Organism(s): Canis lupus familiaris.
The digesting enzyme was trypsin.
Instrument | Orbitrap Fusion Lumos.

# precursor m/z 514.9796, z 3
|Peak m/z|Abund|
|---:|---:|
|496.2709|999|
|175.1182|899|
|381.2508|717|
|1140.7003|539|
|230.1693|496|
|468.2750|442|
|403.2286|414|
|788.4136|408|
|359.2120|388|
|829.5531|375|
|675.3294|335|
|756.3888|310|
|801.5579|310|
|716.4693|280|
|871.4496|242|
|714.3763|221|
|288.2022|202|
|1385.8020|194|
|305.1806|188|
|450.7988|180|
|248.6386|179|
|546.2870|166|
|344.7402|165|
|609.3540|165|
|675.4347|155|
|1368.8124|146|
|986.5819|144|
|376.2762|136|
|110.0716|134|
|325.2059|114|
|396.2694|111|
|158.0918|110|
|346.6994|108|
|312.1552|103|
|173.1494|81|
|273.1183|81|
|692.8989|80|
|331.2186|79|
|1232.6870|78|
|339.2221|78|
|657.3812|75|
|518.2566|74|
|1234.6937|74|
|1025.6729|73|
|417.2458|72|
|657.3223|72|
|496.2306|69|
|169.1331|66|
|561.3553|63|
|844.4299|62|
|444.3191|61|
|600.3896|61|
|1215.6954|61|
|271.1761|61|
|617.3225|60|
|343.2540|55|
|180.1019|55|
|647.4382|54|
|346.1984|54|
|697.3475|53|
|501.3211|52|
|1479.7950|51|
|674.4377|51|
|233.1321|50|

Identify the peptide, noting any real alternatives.
(+229.16)-EK(+229.16)IPVDIDR
Confidence in the match: firm

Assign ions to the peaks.
175.1182 y1, 1140.7003 b6, 230.1693 whole tag, 403.2286 y3, 359.2120 b1, 829.5531 b3, 801.5579 a3, 716.4693 b2, 714.3763 y6, 1368.8124 b8, 158.0918 y1-NH3, 312.1552 int. PVD, 273.1183 y2-NH3, 331.2186 a1, 518.2566 y4, 1025.6729 b5, 617.3225 y5, 697.3475 y6-NH3

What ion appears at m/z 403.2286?
At m/z 403.2286: y3, corresponding to the last 3 residues (IDR), charge 1+.

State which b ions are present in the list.
b1, b2, b3, b5, b6 and b8.